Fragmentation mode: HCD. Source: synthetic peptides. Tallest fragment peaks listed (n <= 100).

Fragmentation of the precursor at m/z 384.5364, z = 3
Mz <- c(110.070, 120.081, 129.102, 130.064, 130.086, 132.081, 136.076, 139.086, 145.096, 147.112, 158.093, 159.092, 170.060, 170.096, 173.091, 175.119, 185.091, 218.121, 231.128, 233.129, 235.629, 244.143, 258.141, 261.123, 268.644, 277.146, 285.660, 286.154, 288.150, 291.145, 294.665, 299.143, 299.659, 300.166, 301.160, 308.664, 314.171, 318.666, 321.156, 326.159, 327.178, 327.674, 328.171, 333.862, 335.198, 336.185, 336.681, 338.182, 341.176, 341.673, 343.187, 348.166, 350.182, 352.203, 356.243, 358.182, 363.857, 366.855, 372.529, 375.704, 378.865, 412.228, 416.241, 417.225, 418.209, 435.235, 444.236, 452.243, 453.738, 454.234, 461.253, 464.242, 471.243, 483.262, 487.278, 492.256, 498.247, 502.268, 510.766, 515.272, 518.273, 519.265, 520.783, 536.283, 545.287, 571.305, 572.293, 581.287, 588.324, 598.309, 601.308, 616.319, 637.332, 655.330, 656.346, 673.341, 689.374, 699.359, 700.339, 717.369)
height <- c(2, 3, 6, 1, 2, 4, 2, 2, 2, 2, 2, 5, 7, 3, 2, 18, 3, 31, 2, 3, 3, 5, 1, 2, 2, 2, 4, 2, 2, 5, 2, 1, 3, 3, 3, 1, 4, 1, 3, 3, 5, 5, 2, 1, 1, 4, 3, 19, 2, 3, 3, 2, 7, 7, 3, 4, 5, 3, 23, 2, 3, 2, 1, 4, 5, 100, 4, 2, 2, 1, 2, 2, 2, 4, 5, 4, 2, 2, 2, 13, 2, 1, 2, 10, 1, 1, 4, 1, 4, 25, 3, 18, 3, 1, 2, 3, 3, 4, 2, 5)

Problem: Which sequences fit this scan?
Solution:
  WRTATTPYR: 0.99

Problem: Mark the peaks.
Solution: 136.076 Imm-Y, 145.096 TA-CO internal, 158.093 y1-NH3, 159.092 Imm-W, 173.091 TA internal, 175.119 y1, 218.121 y3++, 233.129 PY-CO internal, 258.141 b4++, 261.123 PY internal, 268.644 y4++, 299.659 b5-H2O++, 308.664 b5++, 321.156 y2-NH3, 326.159 b2-NH3, 338.182 y2, 343.187 b2, 350.182 b6-H2O++, 378.865 p-NH3+++, 416.241 a3, 417.225 y3-H2O, 418.209 y3-NH3, 435.235 y3, 444.236 b3, 483.262 y8++, 487.278 a4, 498.247 b4-NH3, 515.272 b4, 518.273 y4-H2O, 536.283 y4, 588.324 a5, 598.309 b5-H2O, 616.319 b5, 637.332 y5, 689.374 a6, 699.359 b6-H2O, 700.339 b6-NH3, 717.369 b6

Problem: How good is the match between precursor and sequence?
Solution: The error is -0.8 ppm, given a calculated m/z of 384.5367.

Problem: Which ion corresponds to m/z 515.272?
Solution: m/z 515.272: b4, the first 4 residues (WRTA), charge 1+.

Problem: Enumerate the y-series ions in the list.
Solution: y1, y2, y3, y4, y5 and y8.

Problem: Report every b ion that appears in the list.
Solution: b2, b3, b4, b5 and b6.